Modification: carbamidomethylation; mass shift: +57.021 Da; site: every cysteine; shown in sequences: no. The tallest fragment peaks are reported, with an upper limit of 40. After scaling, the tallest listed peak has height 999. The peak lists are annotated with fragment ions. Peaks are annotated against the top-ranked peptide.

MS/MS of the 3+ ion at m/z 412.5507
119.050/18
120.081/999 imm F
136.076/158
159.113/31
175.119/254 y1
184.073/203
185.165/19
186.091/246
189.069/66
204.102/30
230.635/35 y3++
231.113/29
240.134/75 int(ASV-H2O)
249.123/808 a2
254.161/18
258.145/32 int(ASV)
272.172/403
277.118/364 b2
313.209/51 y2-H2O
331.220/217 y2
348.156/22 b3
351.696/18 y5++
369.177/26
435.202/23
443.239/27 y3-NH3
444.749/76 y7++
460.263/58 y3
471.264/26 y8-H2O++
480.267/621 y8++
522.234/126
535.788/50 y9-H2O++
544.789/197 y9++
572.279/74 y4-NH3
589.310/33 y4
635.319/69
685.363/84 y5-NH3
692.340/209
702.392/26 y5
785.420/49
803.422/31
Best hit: FEASVIEERR
Certainty: firm
PTMs: none | Molecular formula: C53H86N16O18 | Monoisotopic mass: 1234.6306 Da | Error: -0.3 ppm | Matched intensity: 70% | Source protein: Sorting nexin-15 (SNX15, Q9NRS6)

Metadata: Species of origin: Homo sapiens. Digestion of the proteins employed trypsin. Fragmented by HCD.